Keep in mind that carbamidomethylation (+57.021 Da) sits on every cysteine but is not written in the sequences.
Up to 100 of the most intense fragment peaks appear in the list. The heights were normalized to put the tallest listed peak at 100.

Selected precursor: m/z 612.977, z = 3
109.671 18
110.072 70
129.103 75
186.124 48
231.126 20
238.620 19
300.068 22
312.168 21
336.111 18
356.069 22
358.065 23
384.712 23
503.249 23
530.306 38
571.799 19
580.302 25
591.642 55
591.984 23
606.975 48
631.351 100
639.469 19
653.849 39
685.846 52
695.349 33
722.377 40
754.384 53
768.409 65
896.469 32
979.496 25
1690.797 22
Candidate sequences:
#1 GSGKHDLVM(ox)QHTLQNR, 90%
PTMs: oxidation on M9; Calculated monoisotopic mass: 1835.9061 Da; Explained intensity: 68%; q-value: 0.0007; Source protein: Mitochondrial escape protein 2 (YME2, P32843); Location: 390-405; Residues the ladder does not order: G1-K4, D6-L7, V8-M9, L13-R16
Labelled peaks: 110.072 -> immonium H; 186.124 -> int(GK); 312.168 -> b4-18; 384.712 -> y6(2+); 530.306 -> y4; 571.799 -> y9(2+); 591.642 -> precursor-64(3+); 606.975 -> precursor-18(3+); 631.351 -> y5; 653.849 -> y11-64(2+); 685.846 -> y11(2+); 695.349 -> b7; 722.377 -> y12-64(2+); 754.384 -> y12(2+); 768.409 -> y6; 896.469 -> y7

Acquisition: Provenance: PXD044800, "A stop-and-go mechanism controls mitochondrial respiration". Sample: Saccharomyces cerevisiae. Recorded for this sample: material: mitochondria. The protease here was trypsin. The spectra were recorded on Orbitrap Exploris 480.